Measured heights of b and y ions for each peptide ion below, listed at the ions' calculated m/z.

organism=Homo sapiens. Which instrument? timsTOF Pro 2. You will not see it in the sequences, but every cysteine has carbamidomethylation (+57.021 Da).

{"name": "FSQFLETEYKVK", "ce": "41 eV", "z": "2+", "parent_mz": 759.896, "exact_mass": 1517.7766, "MZ": [896.472,767.430,1009.556,510.235,752.361,1371.715,623.319,1156.625,666.382,363.166,1284.683,246.181,537.340,374.276,1372.678], "relInt": [100,89,73,60,51,47,46,39,38,35,35,34,31,31,28], "annotation": ["y(7)+","y(6)+","y(8)+","b(4)+","b(6)+","y(11)+","b(5)+","y(9)+","y(5)+","b(3)+","y(10)+","y(2)+","y(4)+","y(3)+","b(11)+"]}

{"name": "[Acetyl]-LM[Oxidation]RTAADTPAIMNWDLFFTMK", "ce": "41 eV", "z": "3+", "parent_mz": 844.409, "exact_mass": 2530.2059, "MZ": [873.403,1087.528,1330.649,601.289,1086.525,560.286,817.387,1516.733,1199.609], "relInt": [100,69,52,47,44,38,38,32,30], "annotation": ["b(15)++","y(8)+","b(12)+","y(9)++","b(10)+","b(4)+","b(7)+","y(12)+","b(11)+"]}

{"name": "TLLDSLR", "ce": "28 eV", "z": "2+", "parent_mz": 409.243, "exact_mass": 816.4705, "MZ": [603.346,490.262,443.250,716.430,375.235,215.139], "relInt": [100,81,48,35,22,6], "annotation": ["y(5)+","y(4)+","b(4)+","y(6)+","y(3)+","b(2)+"]}

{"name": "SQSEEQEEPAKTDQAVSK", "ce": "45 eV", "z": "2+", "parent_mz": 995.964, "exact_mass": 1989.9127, "MZ": [1302.654,947.359,689.274,818.316,1044.568], "relInt": [100,96,77,74,72], "annotation": ["y(12)+","b(8)+","b(6)+","b(7)+","y(10)+"]}

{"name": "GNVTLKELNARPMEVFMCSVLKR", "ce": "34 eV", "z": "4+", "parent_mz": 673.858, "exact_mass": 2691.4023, "MZ": [602.398,762.429,826.925,777.409,965.997,372.188,1139.063,381.718,485.272,826.943,919.465,1040.529,900.477,515.366,893.470,1040.538,742.409,1040.573], "relInt": [100,85,85,41,34,34,30,27,26,24,23,23,18,17,16,13,9,9], "annotation": ["y(5)+","y(6)+","y(13)++","b(14)++","b(17)++","b(4)+","b(20)++","y(6)++","b(5)+","b(15)++","y(15)++","y(17)++","b(16)++","y(4)+","y(7)+","y(8)+","b(7)+","b(10)+"]}

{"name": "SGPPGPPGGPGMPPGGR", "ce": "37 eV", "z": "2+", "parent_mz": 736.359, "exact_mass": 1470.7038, "MZ": [1076.531,768.382,396.188,386.215,858.410,483.267,1230.605,1133.552,989.451], "relInt": [100,99,97,96,75,65,62,61,56], "annotation": ["y(12)+","y(8)+","b(5)+","y(4)+","b(11)+","y(5)+","y(14)+","y(13)+","b(12)+"]}

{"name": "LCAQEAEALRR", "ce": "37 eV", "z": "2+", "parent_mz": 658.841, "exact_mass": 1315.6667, "MZ": [473.218,515.341,972.522,844.464,1043.559,715.421,802.340,873.377,1142.562,673.297], "relInt": [100,54,54,48,36,35,35,34,30,27], "annotation": ["b(4)+","y(4)+","y(8)+","y(7)+","y(9)+","y(6)+","b(7)+","b(8)+","b(10)+","b(6)+"]}

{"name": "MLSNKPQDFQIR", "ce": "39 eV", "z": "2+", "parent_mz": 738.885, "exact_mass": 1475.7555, "MZ": [574.302,446.207,914.440,1031.563,903.468,1232.638,806.416,245.132,563.330,799.413,1061.508,671.354,678.357,416.262,1189.567,1345.722], "relInt": [100,61,56,55,49,48,47,45,43,43,43,42,40,30,29,24], "annotation": ["b(5)+","b(4)+","b(8)+","y(8)+","y(7)+","y(10)+","y(6)+","b(2)+","y(4)+","b(7)+","b(9)+","b(6)+","y(5)+","y(3)+","b(10)+","y(11)+"]}

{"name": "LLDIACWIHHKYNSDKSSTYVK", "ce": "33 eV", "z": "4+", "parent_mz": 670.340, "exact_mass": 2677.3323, "MZ": [1112.534,710.359,342.202,997.999,455.286,1014.510,1077.015,597.324,778.889,927.478,812.451,847.418,1291.616,997.000,1128.553], "relInt": [100,67,52,47,43,32,29,26,26,26,22,21,20,17,10], "annotation": ["y(18)++","y(12)++","b(3)+","b(16)++","b(4)+","y(9)+","y(17)++","y(5)+","y(13)++","y(8)+","y(7)+","y(14)++","y(11)+","y(16)++","y(10)+"]}

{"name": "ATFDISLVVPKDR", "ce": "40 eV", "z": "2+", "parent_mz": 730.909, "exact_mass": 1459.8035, "MZ": [913.547,515.294,713.430,1026.631,748.388,1141.658,826.515,320.160,548.271,635.304,435.187,614.362,847.456,1288.726], "relInt": [100,78,68,58,57,49,46,43,41,39,38,38,24,22], "annotation": ["y(8)+","y(4)+","y(6)+","y(9)+","b(7)+","y(10)+","y(7)+","b(3)+","b(5)+","b(6)+","b(4)+","y(5)+","b(8)+","y(11)+"]}

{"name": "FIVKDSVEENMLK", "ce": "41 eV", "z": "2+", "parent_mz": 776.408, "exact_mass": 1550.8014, "MZ": [1064.493,634.323,918.493,1047.536,261.160,603.350,360.228,949.466,690.382,391.237,763.365,1292.619,862.434,789.451,505.280,1161.579,1291.656,1192.588,1404.740], "relInt": [100,83,75,72,67,63,60,59,58,51,48,48,37,36,36,30,28,8,7], "annotation": ["y(9)+","y(5)+","b(8)+","b(9)+","b(2)+","b(5)+","b(3)+","y(8)+","b(6)+","y(3)+","y(6)+","b(11)+","y(7)+","b(7)+","y(4)+","b(10)+","y(11)+","y(10)+","y(12)+"]}

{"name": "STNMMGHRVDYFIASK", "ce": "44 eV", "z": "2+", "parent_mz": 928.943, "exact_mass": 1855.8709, "MZ": [1014.461,305.182,728.398,565.334,1129.488,1554.756,1439.620,1552.703], "relInt": [100,90,83,60,51,35,28,21], "annotation": ["b(9)+","y(3)+","y(6)+","y(5)+","b(10)+","y(13)+","b(12)+","b(13)+"]}

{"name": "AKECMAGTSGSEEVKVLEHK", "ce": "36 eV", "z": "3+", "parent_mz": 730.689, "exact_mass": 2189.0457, "MZ": [995.964,931.443,625.367,426.769,721.878,1022.477,852.530,620.253,489.213,748.312,329.182,981.573,526.298,953.948,851.427,785.907,750.389,849.359,719.303,691.290,284.172,313.187,1499.770,993.413,1110.615,1209.487,753.462,1437.599,1338.530,1254.669,1341.701], "relInt": [100,95,86,74,64,53,50,49,48,48,47,45,42,41,41,39,39,38,37,35,34,34,32,28,28,27,26,25,23,20,14], "annotation": ["y(18)++","y(17)++","y(5)+","y(7)++","y(13)++","b(19)++","y(7)+","b(5)+","b(4)+","b(7)+","b(3)+","y(8)+","y(4)+","b(18)++","y(16)++","y(15)++","y(14)++","b(8)+","b(14)++","b(6)+","y(2)+","y(5)++","y(14)+","b(10)+","y(9)+","b(12)+","y(6)+","b(14)+","b(13)+","y(11)+","y(12)+"]}